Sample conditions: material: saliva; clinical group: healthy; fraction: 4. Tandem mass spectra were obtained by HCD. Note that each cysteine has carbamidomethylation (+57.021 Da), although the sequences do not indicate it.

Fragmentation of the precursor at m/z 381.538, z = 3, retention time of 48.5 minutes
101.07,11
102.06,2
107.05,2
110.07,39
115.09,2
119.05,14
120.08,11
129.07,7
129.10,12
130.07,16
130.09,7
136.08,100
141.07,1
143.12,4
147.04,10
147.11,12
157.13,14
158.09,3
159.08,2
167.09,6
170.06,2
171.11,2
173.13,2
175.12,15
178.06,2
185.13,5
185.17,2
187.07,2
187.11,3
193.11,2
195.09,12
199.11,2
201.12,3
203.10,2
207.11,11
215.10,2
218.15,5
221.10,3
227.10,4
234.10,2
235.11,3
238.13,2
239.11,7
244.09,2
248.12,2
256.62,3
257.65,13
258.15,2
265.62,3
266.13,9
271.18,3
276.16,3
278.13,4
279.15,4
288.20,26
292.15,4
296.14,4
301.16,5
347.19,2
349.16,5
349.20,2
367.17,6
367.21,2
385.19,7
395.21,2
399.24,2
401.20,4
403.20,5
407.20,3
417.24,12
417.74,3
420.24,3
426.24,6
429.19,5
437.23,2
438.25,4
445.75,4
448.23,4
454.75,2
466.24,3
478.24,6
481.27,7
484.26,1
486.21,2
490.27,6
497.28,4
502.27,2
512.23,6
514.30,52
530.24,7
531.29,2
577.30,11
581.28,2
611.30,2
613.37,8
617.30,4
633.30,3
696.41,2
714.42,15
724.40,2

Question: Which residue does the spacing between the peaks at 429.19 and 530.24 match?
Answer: The gap comes to 101.05. The residue that fits is threonine (T), residue mass 101.05.

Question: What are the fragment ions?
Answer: 175.12 [y1 +R]; 288.20 [y2 +L]; 417.24 [y3 +E]; 514.30 [y4 +P]; 257.65 [y4++]; 613.37 [y5 +V]; 714.42 [y6 +T]; 426.24 [y7++ +H]; 454.75 [y8++ +G]; 490.27 [y9++ +A]; 235.11 [b2 +YA]; 429.19 [b4 +GH]; 215.10 [b4++]; 530.24 [b5 +T]; 265.62 [b5++]; 158.09 [y1-NH3]; 271.18 [y2-NH3]; 399.24 [y3-H2O]; 497.28 [y4-NH3]; 696.41 [y6-H2O]; 349.20 [y6-NH3++]; 445.75 [y8-H2O++]; 481.27 [y9-H2O++]; 512.23 [b5-H2O]; 256.62 [b5-H2O++]; 611.30 [b6-H2O]; 207.11 [a2]; 401.20 [a4]; 101.07 [int AG-CO]; 129.07 [int AG]; 167.09 [int GH-CO]; 173.13 [int TV-CO]; 195.09 [int GH]; 199.11 [int PE-CO]; 201.12 [int TV]; 221.10 [int HT-H2O]; 227.10 [int PE]; 239.11 [int HT]; 266.13 [int AGH]; 278.13 [int GHT-H2O]; 296.14 [int GHT]; 367.17 [int AGHT]; 395.21 [int GHTV]; 102.06 [imm E]; 110.07 [imm H]; 136.08 [imm Y]

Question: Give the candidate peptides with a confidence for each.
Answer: {"YAGHTVPELR": "99%"}

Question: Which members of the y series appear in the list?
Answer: y1, y2, y3, y4, y5, y6, y7, y8 and y9.

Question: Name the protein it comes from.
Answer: Transmembrane protease serine 11D (TMPRSS11D, O60235), residues 316 to 325.